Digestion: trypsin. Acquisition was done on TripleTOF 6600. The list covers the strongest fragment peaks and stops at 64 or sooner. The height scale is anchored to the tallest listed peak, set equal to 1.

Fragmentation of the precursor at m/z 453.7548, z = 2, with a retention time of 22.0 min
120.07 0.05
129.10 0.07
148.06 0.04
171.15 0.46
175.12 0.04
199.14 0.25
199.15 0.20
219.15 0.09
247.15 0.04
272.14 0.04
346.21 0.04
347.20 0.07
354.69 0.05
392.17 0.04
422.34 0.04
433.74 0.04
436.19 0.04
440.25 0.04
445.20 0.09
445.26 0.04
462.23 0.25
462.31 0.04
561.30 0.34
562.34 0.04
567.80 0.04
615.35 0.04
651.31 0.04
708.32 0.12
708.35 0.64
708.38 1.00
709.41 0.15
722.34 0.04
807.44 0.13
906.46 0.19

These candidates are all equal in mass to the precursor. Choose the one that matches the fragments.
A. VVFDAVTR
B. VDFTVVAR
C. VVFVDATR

C, i.e. VVFVDATR.

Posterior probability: 0.99
Interpreted peaks: 171.15: a2, 175.12: y1, 272.14: y5-H2O(2+), 346.21: b3, 347.20: y3, 354.69: y6(2+), 445.20: y4-NH3, 462.23: y4, 561.30: y5, 708.38: y6, 807.44: y7